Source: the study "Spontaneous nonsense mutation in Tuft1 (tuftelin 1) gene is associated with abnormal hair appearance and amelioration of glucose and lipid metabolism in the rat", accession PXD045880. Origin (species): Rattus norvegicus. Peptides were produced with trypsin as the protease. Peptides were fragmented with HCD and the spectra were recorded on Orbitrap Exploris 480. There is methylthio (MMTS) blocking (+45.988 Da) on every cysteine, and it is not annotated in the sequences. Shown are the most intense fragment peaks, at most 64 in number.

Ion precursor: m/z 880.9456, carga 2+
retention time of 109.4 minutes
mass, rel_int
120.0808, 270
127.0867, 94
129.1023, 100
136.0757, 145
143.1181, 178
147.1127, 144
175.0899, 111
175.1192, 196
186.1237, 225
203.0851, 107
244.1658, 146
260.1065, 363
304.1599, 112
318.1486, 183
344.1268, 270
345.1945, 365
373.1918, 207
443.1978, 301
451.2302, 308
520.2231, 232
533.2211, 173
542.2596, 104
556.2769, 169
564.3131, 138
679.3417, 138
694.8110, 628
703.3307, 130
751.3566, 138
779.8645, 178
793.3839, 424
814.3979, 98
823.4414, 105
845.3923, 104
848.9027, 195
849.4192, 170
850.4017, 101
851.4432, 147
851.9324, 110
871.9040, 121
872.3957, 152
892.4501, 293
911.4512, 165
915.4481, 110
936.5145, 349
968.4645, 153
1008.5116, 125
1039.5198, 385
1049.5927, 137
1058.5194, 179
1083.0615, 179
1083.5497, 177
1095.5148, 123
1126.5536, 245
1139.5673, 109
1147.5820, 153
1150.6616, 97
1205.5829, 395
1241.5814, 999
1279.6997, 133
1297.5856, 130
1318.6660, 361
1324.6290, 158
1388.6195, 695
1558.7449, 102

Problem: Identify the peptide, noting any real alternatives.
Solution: DPMVIFFTSGTTGYPK (90%)

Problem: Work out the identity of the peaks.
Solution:
y1+: 147.11
y2+: 244.17
y9+: 911.45
y10+: 1058.52
y11+: 1205.58
y12+: 1318.67
b3+: 344.13
b4+: 443.20
b5+: 556.28
b10+: 1095.51
y1-H2O+: 129.10
y8-NH3+: 793.38
imm(F): 120.08
imm(Y): 136.08

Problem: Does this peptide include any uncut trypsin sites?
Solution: Missed sites: 0.

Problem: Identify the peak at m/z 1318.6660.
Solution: That's y12+ at m/z 1318.6660, in other words the last 12 residues (IFFTSGTTGYPK), charge 1+.